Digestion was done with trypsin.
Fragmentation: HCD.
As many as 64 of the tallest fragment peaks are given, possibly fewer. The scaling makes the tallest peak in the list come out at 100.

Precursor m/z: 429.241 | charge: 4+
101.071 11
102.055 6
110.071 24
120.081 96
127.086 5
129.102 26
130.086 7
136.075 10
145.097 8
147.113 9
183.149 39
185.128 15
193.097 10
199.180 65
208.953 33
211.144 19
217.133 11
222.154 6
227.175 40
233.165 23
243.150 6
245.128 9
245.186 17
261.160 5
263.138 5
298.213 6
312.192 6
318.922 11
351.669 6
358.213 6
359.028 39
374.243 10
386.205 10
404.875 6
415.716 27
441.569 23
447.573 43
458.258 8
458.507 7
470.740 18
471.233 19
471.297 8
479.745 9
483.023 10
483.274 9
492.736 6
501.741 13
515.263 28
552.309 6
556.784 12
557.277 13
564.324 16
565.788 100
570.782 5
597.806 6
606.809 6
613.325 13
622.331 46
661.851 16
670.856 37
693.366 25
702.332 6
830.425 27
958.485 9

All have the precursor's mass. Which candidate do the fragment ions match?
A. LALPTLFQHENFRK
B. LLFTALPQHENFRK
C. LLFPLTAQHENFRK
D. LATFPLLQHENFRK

Choose C, LLFPLTAQHENFRK.

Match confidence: confident
Marked peaks:
Q immonium: 101.071
E immonium: 102.055
H immonium: 110.071
F immonium: 120.081
y1-18: 129.102
y1-17: 130.086
y1: 147.113
int PL-28: 183.149
a2: 199.180
int PL: 211.144
y3-17(2+): 217.133
b2: 227.175
int LF-28: 233.165
int FP: 245.128
int LF: 261.160
int PLT: 312.192
int LFP: 358.213
b3: 374.243
y6(2+): 415.716
y11(3+): 447.573
y7-18(2+): 470.740
y7-17(2+): 471.233
b4: 471.297
y7(2+): 479.745
y8(2+): 515.263
y9-18(2+): 556.784
y9-17(2+): 557.277
y4: 564.324
y9(2+): 565.788
y10-18(2+): 613.325
y10(2+): 622.331
y11-18(2+): 661.851
y11(2+): 670.856
y5: 693.366
y6: 830.425
y7: 958.485